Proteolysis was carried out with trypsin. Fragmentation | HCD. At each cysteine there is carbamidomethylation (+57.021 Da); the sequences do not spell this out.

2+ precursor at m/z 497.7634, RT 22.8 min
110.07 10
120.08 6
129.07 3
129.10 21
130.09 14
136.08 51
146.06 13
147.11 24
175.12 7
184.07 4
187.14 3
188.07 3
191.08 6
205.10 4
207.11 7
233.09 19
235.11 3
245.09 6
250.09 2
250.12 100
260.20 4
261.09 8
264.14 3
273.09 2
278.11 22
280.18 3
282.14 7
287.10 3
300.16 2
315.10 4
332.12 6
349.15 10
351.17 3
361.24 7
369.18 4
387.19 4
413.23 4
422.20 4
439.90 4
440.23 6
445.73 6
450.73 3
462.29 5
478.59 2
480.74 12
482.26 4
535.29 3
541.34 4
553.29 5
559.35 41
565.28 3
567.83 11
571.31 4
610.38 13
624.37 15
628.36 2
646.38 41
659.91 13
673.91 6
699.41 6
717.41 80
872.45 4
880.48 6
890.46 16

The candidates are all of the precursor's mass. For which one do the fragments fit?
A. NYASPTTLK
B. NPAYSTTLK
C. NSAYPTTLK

A
b and y ions matched to peaks: 11 for A, 5 for B and 7 for C.

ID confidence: 99%
What each peak is: 129.10 is y1-H2O | 130.09 is y1-NH3 | 136.08 is imm(Y) | 147.11 is y1 | 207.11 is YA-CO internal | 235.11 is YA internal | 250.12 is a2 | 260.20 is y2 | 261.09 is b2-NH3 | 278.11 is b2 | 280.18 is y5 2+ | 282.14 is PTT-H2O internal | 300.16 is PTT internal | 332.12 is b3-NH3 | 349.15 is b3 | 361.24 is y3 | 387.19 is SPTT internal | 462.29 is y4 | 541.34 is y5-H2O | 559.35 is y5 | 628.36 is y6-H2O | 646.38 is y6 | 699.41 is y7-H2O | 717.41 is y7 | 880.48 is y8